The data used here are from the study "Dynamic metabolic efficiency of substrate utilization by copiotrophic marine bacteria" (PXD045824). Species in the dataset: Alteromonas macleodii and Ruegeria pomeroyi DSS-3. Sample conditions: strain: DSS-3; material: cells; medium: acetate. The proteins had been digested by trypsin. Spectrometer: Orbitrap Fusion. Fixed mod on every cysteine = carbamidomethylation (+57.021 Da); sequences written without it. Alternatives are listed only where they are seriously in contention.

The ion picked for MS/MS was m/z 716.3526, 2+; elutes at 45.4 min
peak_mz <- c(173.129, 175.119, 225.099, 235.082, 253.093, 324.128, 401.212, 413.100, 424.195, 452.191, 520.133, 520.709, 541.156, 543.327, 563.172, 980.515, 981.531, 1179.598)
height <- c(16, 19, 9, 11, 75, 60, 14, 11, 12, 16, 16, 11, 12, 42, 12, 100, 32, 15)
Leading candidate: DHAQPQPDTPGLR - 90%
Elemental formula: C60H94N20O21 | Precursor mass error: +0.3 ppm | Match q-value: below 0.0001 | Protein match: Glyoxalase family protein (SPO2584, Q5LQA9) | Protein's organism: Ruegeria pomeroyi | Observed mass: 1430.691 Da | Order not fixed by the main ion series: D1-H2, P5-D8, T9-L12
What each peak is: y1 (175.119) | a2 (225.099) | b2-H2O (235.082) | b2 (253.093) | b3 (324.128) | a4 (424.195) | b4 (452.191) | y5 (543.327) | y9 (980.515) | y11 (1179.598)